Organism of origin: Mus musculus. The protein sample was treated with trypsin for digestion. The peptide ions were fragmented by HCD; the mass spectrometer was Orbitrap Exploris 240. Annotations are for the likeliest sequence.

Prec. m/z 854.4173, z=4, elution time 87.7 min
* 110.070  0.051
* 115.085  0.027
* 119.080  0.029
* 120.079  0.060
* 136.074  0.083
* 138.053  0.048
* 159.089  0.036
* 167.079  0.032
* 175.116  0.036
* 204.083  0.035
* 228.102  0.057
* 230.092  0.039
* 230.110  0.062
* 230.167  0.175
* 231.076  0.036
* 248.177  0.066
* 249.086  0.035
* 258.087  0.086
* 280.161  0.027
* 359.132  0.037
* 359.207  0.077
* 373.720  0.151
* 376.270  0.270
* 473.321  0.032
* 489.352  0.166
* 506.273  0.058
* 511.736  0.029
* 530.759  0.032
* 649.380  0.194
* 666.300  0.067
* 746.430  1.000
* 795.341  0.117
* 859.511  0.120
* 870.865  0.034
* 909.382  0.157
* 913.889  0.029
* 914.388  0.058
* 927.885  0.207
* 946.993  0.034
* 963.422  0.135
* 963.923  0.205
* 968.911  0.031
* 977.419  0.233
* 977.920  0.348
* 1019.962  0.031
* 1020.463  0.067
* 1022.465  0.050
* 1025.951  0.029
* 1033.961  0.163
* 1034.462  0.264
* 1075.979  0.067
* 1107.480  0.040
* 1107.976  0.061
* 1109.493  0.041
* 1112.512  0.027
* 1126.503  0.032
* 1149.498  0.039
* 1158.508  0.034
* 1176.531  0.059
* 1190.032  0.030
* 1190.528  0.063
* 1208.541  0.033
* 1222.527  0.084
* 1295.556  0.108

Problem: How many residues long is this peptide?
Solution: 24 residues long.

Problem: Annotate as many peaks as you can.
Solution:
- y1 +K[TMT6plex], 376.270
- y2 +I, 489.352
- y3 +C[Carbamidomethyl], 649.380
- y4 +P, 746.430
- y4++, 373.720
- y5 +L, 859.511
- b1 +[TMT6plex]-E, 359.207
- b2 +F, 506.273
- b3 +C[Carbamidomethyl], 666.300
- b4 +E, 795.341
- b5 +N, 909.382
- b6 +L, 1022.465
- b7 +S, 1109.493
- b9 +AD, 1295.556
- b12++ +C[Carbamidomethyl]RE, 870.865
- b13++ +N, 927.885
- b14++ +V, 977.419
- b15++ +I, 1033.961
- b16++ +M[Oxidation], 1107.480
- b14-NH3++, 968.911
- internal PC[Carbamidomethyl]-CO, 230.092
- internal TQ, 230.110
- internal M[Oxidation]T-H2O, 231.076
- internal M[Oxidation]T, 249.086
- internal PC[Carbamidomethyl], 258.087
- immonium F, 120.079
- tag ion, 230.167
- b14++ isotope, 977.920
- b15++ isotope, 1034.462
- b16++ isotope, 1107.976

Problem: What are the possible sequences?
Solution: [TMT6plex]-EFC[Carbamidomethyl]ENLSADC[Carbamidomethyl]RENVIM[Oxidation]TQILPC[Carbamidomethyl]IK[TMT6plex], confident

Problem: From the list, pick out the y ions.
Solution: y1, y2, y3, y4 and y5.